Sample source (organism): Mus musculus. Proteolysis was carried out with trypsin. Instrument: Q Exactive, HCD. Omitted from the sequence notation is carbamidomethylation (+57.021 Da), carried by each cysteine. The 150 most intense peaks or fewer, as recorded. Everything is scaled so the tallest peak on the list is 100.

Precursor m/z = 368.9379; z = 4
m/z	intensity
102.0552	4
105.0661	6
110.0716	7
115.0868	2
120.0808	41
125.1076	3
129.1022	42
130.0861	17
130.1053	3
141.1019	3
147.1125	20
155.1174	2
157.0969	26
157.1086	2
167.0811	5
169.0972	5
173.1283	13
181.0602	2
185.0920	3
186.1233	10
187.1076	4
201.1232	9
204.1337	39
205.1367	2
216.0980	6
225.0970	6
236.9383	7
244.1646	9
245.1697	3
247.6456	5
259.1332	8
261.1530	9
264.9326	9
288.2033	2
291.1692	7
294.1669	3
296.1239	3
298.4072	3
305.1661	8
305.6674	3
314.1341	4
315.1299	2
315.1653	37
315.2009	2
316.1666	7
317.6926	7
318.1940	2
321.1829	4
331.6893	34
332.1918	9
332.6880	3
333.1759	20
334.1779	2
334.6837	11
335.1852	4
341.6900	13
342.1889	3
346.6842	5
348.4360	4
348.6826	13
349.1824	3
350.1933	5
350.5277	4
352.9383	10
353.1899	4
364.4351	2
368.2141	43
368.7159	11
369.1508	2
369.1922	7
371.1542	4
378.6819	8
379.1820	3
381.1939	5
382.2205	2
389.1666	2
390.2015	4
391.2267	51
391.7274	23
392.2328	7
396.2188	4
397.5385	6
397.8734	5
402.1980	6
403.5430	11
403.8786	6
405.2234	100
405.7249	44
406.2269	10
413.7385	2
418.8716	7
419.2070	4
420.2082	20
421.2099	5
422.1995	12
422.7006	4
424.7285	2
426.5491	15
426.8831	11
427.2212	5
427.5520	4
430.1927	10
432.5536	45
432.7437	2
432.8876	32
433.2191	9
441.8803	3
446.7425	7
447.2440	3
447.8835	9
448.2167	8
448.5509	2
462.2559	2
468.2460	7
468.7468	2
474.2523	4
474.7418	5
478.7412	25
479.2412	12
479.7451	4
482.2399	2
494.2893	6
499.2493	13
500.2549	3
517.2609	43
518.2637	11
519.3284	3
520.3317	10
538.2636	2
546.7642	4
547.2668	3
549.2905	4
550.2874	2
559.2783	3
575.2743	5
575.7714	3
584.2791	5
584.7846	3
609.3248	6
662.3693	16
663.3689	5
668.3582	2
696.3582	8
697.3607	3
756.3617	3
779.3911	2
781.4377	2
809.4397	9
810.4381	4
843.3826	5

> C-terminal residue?
That is lysine (K).

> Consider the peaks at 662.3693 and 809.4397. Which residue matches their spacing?
The residue mass of phenylalanine (F) is 147.0684, which matches the gap of 147.0704.

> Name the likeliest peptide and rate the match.
LSHRPAFM[Oxidation]PSEGK, confident, 99%

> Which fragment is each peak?
ion	m/z
y(1)	147.1125
y(2)	204.1337
y(3)	333.1759
y(4)	420.2082
y(5)	517.2609
y(5)++	259.1332
b(2)	201.1232
b(4)++	247.6456
b(6)	662.3693
b(6)++	331.6893
b(7)	809.4397
b(7)++	405.2234
b(8)++	478.7412
y(1)-H2O	129.1022
y(1)-NH3	130.0861
y(2)-H2O	186.1233
y(2)-NH3	187.1076
y(3)-H2O	315.1653
y(4)-H2O	402.1980
y(5)-H2O	499.2493
y(10)-H2O++	559.2783
b(7)-H2O++	396.2188
a(2)	173.1283
prec-CH4SO++++	352.9383
prec-H2O++++	364.4351
internal PA-CO	141.1019
internal PS-CO	157.0969
internal PS-H2O	167.0811
internal PA	169.0972
internal PS	185.0920
internal SH	225.0970
internal HR	294.1669
internal PSE-H2O	296.1239
internal PSE	314.1341
internal PAF	316.1666
internal PSEG	371.1542
internal HRPA	462.2559
imm E	102.0552
imm H	110.0716
imm F	120.0808
y(1)-H2O 13C	130.1053
y(2) 13C	205.1367
b(6)++ 13C	332.1918
y(3) 13C	334.1779
prec-CH4SO++++ 13C	353.1899
b(7)++ 13C	405.7249
b(7)++ 13C2	406.2269
y(4) 13C	421.2099
b(8)++ 13C	479.2412
b(8)++ 13C2	479.7451
y(5)-H2O 13C	500.2549
y(5) 13C	518.2637
b(6) 13C	663.3689
b(7) 13C	810.4381

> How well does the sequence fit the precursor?
With a calculated m/z of 368.9383, the error comes to -1.1 ppm.

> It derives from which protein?
Alpha-actinin-3 (Actn3, O88990), residues 360 to 372.

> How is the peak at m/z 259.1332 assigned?
The peak at m/z 259.1332 is assigned to y(5)++, which represents the last 5 residues (PSEGK), charge 2+.